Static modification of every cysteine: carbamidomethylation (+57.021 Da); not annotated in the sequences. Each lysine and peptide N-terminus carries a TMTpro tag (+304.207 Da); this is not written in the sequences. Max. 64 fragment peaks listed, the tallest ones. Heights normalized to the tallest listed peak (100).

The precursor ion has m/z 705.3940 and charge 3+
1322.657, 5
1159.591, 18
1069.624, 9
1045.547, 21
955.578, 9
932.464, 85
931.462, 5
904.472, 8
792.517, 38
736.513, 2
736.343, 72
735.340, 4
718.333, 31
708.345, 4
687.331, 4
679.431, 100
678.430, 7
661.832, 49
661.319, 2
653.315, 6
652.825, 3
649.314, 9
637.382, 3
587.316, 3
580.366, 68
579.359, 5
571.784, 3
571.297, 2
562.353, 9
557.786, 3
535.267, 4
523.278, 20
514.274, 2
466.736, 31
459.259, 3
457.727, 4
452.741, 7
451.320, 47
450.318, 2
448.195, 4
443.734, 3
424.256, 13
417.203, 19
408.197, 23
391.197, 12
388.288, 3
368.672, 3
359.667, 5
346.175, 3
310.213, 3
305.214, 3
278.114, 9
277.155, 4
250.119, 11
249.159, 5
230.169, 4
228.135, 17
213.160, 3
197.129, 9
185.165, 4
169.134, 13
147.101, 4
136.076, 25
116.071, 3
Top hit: DDGGSPVINYIVEK
P(correct): 99%
Mods: only the fixed ones
Molecular formula: C82[13C]14H154N18[15N]4O30
Calculated mass: 2113.1552 Da
Precursor mass error: +2.3 ppm
Intensity explained: 74%
Cleavages seen: 10 of 13
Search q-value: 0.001
Observed mass: 2113.160 Da
Residues whose order the peaks leave open: D1-D2, P6-V7
Peak annotations: 136.076 [Imm-Y], 169.134 [internal-PV-CO], 185.165 [internal-VI-CO], 197.129 [internal-PV], 213.160 [internal-VI], 228.135 [internal-IN], 249.159 [internal-YI-CO], 250.119 [internal-NY-CO], 277.155 [internal-YI], 278.114 [internal-NY], 305.214 [tag ion], 310.213 [internal-PVI], 391.197 [internal-INY], 424.256 [internal-PVIN], 451.320 [y1], 535.267 [b2], 562.353 [y2-H2O], 580.366 [y2], 587.316 [internal-PVINY], 649.314 [b4], 679.431 [y3], 708.345 [a5], 718.333 [b5-H2O], 736.343 [b5], 792.517 [y4], 904.472 [a7], 932.464 [b7], 955.578 [y5], 1045.547 [b8], 1069.624 [y6], 1159.591 [b9], 1322.657 [b10]

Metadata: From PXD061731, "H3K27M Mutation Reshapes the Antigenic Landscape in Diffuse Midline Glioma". Organism: Homo sapiens. Cell pellets lysed in CHAPS buffer; HLA-I complexes immunoprecipitated with W6/32 on magnetic protein A beads; acid elution, C18 cleanup, stepwise acetonitrile fractions pooled into three pools; nanoLC C18 90-min gradient, Orbitrap Exploris 480 DDA, HCD. Sample details: strain: BT245; material: cells; genotype: H3K27M mutant (parental); health: diffuse midline glioma, H3K27-altered; treatment: untreated; medium: tumour stem medium; extract: HLA class I immunoprecipitation (W6/32). Peptides were generated by digestion with trypsin. Instrument = Orbitrap Exploris 480; fragmentation = HCD.